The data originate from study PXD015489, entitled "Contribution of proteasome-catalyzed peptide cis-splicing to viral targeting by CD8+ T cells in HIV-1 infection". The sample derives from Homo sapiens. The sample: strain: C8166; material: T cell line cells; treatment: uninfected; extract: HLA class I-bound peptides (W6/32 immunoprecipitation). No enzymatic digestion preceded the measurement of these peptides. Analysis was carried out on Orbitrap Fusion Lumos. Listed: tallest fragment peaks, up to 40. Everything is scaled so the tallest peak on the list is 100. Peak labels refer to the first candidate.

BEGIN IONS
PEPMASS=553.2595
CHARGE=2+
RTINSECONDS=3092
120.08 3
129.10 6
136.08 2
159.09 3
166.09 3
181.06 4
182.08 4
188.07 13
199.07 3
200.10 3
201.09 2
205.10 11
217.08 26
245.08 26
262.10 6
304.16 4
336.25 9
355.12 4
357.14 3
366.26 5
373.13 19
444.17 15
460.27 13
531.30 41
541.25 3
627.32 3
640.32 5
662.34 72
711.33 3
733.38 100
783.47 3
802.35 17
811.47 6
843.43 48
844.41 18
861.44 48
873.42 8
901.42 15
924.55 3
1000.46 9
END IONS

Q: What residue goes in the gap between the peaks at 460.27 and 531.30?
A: A residue mass of 71.04, that of alanine (A), matches the observed gap of 71.03.

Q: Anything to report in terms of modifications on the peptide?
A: The answer is no.

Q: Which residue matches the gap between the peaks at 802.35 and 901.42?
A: The gap comes to 99.07. The residue that fits is valine (V), residue mass 99.07.

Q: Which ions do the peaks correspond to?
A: y6 733.38; y5 662.34; y7 861.44; y4 531.30; b2 245.08; a2 217.08; b3 373.13; y7-NH3 844.41; b7 802.35; b4 444.17; b8 901.42; y3 460.27; y1 205.10; a8 873.42; y2 304.16; b3-H2O 355.12; QA internal 200.10; W immonium 159.09

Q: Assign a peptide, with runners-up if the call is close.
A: DEQAMARVW
Confidence in the match: 0.99

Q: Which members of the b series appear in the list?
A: b2, b3, b4, b7 and b8.

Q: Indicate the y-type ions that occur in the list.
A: y1, y2, y3, y4, y5, y6 and y7.

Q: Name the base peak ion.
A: The ion observed at m/z 733.38 is y6. It represents the last 6 residues (AMARVW), charge 1+.